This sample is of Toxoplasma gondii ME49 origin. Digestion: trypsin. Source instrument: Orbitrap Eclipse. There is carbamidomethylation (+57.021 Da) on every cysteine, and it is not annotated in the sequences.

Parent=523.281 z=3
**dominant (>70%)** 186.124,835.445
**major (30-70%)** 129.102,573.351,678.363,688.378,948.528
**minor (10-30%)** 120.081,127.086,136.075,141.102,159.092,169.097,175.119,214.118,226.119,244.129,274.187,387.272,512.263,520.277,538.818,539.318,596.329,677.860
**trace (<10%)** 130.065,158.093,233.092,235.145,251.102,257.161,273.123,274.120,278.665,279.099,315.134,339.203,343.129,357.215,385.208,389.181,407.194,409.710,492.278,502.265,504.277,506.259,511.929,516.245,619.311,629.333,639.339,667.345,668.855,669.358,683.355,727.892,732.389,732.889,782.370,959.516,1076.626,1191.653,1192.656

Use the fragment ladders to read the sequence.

The neutral mass calculated from the precursor m/z 523.281 and charge 3+ is 1566.821 Da.

y ladder as read from the C-terminus, with water plus a proton (19.018) as the base:
y1 175.119: +156.101 = R
y2 274.187: +99.068 = V
y3 387.272: +113.085 = L/I
y4 573.351: +186.079 = W
y5 688.378: +115.027 = D
y6 835.445: +147.067 = F
y7 948.528: +113.083 = L/I
y8 1076.626: +128.098 = K
y9 1191.653: +115.027 = D
Remainder from the last y ion to MH+: 376.18 = a gap of unknown composition

Result: {376.18}DKLFDWLVR, incomplete where a mass is shown. L stands for leucine or isoleucine, which have the same mass.

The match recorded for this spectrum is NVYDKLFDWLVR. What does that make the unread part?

376.18 Da is NVY, whose residues add up to 376.175.
Total: 1566.819 Da calculated, 1566.821 Da from the precursor.

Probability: 0.99
Peaks accounted for: {"imm(F)": 120.081, "imm(Y)": 136.075, "y1-NH3": 158.093, "imm(W)": 159.092, "y1": 175.119, "a2": 186.124, "b2": 214.118, "int(DK)": 244.129, "int(YD-CO)": 251.102, "y2-NH3": 257.161, "y2": 274.187, "y4-NH3^2+": 278.665, "int(YD)": 279.099, "int(DKL)": 357.215, "y3": 387.272, "int(YDK)": 407.194, "y6-NH3^2+": 409.710, "int(VYDK)": 506.259, "int(YDKL)": 520.277, "y8^2+": 538.818, "y8^2+ isotope": 539.318, "y4": 573.351, "y9^2+": 596.329, "y10-H2O^2+": 668.855, "y10-H2O^2+ isotope": 669.358, "y10^2+": 677.860, "y5": 688.378, "y6": 835.445, "y7": 948.528, "y8": 1076.626, "y9": 1191.653, "y9 isotope": 1192.656}